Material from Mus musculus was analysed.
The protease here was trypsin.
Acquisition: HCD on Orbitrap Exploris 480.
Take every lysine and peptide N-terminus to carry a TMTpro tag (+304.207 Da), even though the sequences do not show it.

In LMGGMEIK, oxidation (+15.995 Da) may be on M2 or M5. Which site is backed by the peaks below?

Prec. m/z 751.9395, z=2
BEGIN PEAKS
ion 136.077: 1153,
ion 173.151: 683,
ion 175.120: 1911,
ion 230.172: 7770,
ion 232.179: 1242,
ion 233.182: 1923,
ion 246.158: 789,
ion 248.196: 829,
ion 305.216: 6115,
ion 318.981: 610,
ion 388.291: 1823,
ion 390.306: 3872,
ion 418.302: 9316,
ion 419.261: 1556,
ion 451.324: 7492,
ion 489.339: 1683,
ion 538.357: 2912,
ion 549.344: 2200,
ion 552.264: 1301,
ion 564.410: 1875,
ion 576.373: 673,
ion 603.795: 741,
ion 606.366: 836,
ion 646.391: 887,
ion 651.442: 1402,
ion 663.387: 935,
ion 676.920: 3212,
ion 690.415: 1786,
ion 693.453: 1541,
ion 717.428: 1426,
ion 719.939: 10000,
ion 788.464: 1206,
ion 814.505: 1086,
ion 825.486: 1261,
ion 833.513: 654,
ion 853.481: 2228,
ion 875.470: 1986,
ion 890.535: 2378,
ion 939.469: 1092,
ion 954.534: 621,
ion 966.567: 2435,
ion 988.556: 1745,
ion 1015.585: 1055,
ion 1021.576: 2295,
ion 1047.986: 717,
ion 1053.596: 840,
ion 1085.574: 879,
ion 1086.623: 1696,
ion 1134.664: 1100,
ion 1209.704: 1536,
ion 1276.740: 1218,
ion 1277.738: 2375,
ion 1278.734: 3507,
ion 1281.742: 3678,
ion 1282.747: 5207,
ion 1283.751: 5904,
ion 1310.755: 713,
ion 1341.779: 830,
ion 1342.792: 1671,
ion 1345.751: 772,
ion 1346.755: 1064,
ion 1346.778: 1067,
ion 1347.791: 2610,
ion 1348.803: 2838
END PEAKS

M5, not M2, is consistent with b2+ at 549.344, b3+ at 606.366 and b4+ at 663.387. Result: site M5, LMGGM(+15.99)EIK.

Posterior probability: 99%
Marked peaks:
* 305.216 = intact tag
* 390.306 = a1+
* 418.302 = b1+
* 451.324 = y1+
* 549.344 = b2+
* 564.410 = y2+
* 606.366 = b3+
* 663.387 = b4+
* 693.453 = y3+
* 719.939 = prec-CH4SO++
* 833.513 = y5-CH4SO+
* 875.470 = b6-CH4SO+
* 890.535 = y6-CH4SO+
* 939.469 = b6+
* 954.534 = y6+
* 988.556 = b7-CH4SO+
* 1021.576 = y7-CH4SO+
* 1085.574 = y7+